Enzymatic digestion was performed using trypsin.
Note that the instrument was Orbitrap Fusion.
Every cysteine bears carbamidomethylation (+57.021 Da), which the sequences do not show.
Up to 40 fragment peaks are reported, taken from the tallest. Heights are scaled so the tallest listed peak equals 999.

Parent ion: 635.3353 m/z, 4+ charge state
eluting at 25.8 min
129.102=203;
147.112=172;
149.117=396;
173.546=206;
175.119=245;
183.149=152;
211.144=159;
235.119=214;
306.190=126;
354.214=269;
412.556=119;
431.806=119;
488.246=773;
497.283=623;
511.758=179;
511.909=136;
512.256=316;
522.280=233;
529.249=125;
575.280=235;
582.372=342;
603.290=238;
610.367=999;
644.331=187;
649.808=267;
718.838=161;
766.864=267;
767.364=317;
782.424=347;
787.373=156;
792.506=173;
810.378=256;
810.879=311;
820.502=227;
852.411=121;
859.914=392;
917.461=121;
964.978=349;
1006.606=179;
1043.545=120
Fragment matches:
y1: 147.11
y9++: 488.25
y12++: 649.81
y14++: 766.86
y15++: 810.38
y16++: 859.91
y18++: 964.98
b5: 497.28
b6: 610.37
b7++: 354.21
b8: 820.50
b10: 1006.61
b15++: 782.42
y1-H2O: 129.10
a6: 582.37
a8: 792.51
int(IP-CO): 183.15
int(IP): 211.14
int(PH): 235.12
y14++ 13C: 767.36
y15++ 13C: 810.88
First choice: RPTAAIPIVSPHHADSRPANSSEK
Est. probability: 0.90
Mods: none
Monoisotopic mass: 2537.3099 Da
Explained intensity: 66%
Cleavages seen: 9 of 23
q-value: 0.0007
Observed mass: 2537.312 Da